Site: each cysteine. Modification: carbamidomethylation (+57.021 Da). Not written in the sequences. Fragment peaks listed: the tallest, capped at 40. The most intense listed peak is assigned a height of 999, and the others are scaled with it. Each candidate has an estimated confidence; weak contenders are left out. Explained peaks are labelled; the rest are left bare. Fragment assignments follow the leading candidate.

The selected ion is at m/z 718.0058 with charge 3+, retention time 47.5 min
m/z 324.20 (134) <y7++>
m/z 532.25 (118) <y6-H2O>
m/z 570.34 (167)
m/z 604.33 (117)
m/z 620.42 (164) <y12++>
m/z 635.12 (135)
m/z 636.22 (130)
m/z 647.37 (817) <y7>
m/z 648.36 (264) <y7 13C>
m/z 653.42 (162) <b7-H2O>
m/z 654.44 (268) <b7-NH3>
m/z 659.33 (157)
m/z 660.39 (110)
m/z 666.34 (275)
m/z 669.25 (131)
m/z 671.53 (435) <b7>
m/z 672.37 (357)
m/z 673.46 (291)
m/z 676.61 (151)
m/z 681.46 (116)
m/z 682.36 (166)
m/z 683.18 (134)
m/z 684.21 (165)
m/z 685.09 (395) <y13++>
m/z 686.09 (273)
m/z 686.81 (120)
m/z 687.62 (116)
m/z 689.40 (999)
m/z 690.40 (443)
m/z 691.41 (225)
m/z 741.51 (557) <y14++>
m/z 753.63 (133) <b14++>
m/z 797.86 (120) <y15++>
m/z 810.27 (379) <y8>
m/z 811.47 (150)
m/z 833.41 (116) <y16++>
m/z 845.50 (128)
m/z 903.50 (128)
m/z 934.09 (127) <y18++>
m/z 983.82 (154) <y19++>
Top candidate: SVVSNAIIEQGDEYPDSGGSK
Confidence in the match: fairly high
Modified residues: none | Monoisotopic mass: 2150.9968 Da | Observed mass: 2150.996 Da | Residues whose order the peaks leave open: S1-V2, S4-N5, Q10-E13, P15-K21

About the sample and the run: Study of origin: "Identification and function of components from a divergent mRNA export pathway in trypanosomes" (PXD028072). The sample analysed here came from Trypanosoma cruzi Dm28c. Conditions of this sample: strain: Dm28c; treatment: pull-down bait TcSub2. Proteins were proteolysed with trypsin. Source instrument: LTQ Orbitrap XL ETD. Fragment m/z values are accurate only to about 0.5.